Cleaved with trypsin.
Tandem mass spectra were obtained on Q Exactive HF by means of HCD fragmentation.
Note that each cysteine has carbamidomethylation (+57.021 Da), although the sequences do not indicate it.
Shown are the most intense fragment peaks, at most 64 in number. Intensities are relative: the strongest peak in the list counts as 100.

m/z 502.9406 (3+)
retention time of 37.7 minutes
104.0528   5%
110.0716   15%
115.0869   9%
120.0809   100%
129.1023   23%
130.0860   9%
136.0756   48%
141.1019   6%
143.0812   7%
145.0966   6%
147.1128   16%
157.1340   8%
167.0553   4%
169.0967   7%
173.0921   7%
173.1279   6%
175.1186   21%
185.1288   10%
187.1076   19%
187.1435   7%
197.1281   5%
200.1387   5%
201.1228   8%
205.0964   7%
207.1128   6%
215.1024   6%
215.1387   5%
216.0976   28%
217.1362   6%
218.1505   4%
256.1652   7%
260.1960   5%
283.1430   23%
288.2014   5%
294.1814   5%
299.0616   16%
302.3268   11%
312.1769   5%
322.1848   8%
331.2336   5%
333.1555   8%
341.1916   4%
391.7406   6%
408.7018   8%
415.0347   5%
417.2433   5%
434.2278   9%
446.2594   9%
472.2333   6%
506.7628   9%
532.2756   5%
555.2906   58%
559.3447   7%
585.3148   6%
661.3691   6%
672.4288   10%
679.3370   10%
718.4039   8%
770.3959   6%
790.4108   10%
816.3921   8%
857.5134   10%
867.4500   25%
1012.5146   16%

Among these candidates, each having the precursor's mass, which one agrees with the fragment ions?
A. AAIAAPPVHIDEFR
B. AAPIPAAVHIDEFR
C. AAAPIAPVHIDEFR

A

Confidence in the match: 0.99
Peak labels:
- y1 +R, 175.12
- y2 +F, 322.18
- y5 +IDE, 679.34
- y6 +H, 816.39
- y6 2+, 408.70
- y8 +PV, 1012.51
- y8 2+, 506.76
- y9 2+ +P, 555.29
- b2 +AA, 143.08
- b3 +I, 256.17
- a2, 115.09
- int. PPV, 294.18
- imm H, 110.07
- imm F, 120.08
Probable second peptide in the scan: FYTNLPGQLMGHK/3 at m/z 502.59, with y1 147.11, y3 341.19, y4 472.23, y5 585.31, y7 770.40, y8 867.45